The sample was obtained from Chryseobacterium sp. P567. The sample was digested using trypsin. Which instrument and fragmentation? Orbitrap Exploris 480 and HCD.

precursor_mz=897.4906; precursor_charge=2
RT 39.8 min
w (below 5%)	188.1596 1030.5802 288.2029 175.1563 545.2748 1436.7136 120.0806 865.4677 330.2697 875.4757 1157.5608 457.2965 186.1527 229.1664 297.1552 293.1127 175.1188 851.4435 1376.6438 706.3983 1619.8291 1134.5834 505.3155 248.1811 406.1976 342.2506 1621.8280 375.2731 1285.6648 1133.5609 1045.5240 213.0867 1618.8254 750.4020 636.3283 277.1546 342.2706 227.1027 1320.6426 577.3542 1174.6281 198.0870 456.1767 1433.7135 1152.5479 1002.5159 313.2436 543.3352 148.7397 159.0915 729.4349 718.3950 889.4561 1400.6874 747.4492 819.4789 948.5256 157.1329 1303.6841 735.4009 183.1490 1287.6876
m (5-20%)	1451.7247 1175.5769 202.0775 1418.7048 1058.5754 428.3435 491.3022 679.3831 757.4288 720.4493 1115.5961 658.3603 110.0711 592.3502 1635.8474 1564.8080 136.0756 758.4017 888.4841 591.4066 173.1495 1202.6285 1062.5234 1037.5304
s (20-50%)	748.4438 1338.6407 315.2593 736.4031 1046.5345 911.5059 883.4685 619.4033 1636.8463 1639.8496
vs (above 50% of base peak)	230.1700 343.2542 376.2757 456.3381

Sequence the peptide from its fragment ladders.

At charge 2+, a precursor m/z of 897.4906 gives a neutral mass of 1792.967 Da.

y fragments, read from the C-terminus, starting with one water and one proton (19.018):
y1 376.2757: +357.2579 = K(+229.16)
y2 491.3022: +115.0265 = D
y3 592.3502: +101.0480 = T
y4 679.3831: +87.0329 = S
y5 736.4031: +57.0200 = G
y6 883.4685: +147.0654 = F
y7 1046.5345: +163.0660 = Y
y8 1175.5769: +129.0424 = E
y9 1338.6407: +163.0638 = Y
y10 1451.7247: +113.0840 = L/I
What remains between the final y ion and the whole peptide (MH+)? 342.25 = L/I with the terminal +229.16

For the b series, read from the N-terminus and start from a proton (1.007):
b1 343.2542: +342.2469 = L/I with the terminal +229.16
b2 456.3381: +113.0839 = L/I
b3 619.4033: +163.0652 = Y
b4 748.4438: +129.0405 = E
b5 911.5059: +163.0621 = Y
b6 1058.5754: +147.0695 = F
b7 1115.5961: +57.0207 = G
b8 1202.6285: +87.0324 = S
b9 1303.6841: +101.0556 = T
b10 1418.7048: +115.0207 = D
From the final b ion to the whole peptide (MH+ minus water): 357.26 = K(+229.16)

Record: peptide (tmt)-LIYEYFGSTDK(tmt), matched; mass 1792.965 Da, calculated. The mass differences alone cannot distinguish L from I.

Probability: 0.99
Fragment annotation:
376.2757 → y1
491.3022 → y2
592.3502 → y3
679.3831 → y4
736.4031 → y5
883.4685 → y6
1046.5345 → y7
1175.5769 → y8
1338.6407 → y9
1451.7247 → y10
343.2542 → b1
456.3381 → b2
619.4033 → b3
748.4438 → b4
911.5059 → b5
1058.5754 → b6
1115.5961 → b7
1202.6285 → b8
1303.6841 → b9
1418.7048 → b10
718.3950 → y5-H2O
865.4677 → y6-H2O
1157.5608 → y8-H2O
1433.7135 → y10-H2O
1285.6648 → b9-H2O
1400.6874 → b10-H2O
315.2593 → a1
428.3435 → a2
591.4066 → a3
720.4493 → a4
1030.5802 → a6
1174.6281 → a8
888.4841 → prec-H2O 2+
277.1546 → int(IY)
293.1127 → int(YE)
406.1976 → int(IYE)
456.1767 → int(YEY)
120.0806 → immonium F
136.0756 → immonium Y
230.1700 → whole tag